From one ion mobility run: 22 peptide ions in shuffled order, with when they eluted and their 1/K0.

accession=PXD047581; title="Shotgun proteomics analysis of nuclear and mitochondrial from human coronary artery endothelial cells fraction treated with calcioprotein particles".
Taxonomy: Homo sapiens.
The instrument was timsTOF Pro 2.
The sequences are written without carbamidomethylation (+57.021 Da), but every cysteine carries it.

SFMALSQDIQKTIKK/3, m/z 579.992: 29.1 min, 1/K0 0.814
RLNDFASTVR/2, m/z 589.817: 13.9 min, 1/K0 0.922
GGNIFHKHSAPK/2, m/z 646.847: 6.8 min, 1/K0 0.958
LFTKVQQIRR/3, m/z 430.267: 10.9 min, 1/K0 0.724
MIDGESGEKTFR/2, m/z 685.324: 11.6 min, 1/K0 0.979
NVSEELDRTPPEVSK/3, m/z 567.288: 17.0 min, 1/K0 0.815
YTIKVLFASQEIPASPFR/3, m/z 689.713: 44.6 min, 1/K0 0.847
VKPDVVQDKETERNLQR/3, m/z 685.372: 9.6 min, 1/K0 0.927
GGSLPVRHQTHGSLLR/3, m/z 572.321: 9.5 min, 1/K0 0.857
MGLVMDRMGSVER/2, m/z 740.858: 23.4 min, 1/K0 1.029
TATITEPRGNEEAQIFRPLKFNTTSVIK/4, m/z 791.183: 35.1 min, 1/K0 0.982
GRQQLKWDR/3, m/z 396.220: 8.0 min, 1/K0 0.749
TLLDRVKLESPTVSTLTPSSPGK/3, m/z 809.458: 35.2 min, 1/K0 0.980
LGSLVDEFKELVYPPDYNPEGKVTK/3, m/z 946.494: 46.4 min, 1/K0 1.056
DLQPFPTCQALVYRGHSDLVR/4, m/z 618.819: 34.3 min, 1/K0 0.875
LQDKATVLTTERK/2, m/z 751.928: 9.1 min, 1/K0 1.049
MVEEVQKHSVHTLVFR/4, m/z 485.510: 17.8 min, 1/K0 0.831
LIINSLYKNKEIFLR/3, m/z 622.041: 34.2 min, 1/K0 0.889
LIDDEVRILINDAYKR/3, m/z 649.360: 41.9 min, 1/K0 0.933
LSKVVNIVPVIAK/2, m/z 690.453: 30.6 min, 1/K0 1.022
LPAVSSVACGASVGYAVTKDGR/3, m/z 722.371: 29.3 min, 1/K0 1.014
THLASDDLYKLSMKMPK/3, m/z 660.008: 26.9 min, 1/K0 0.915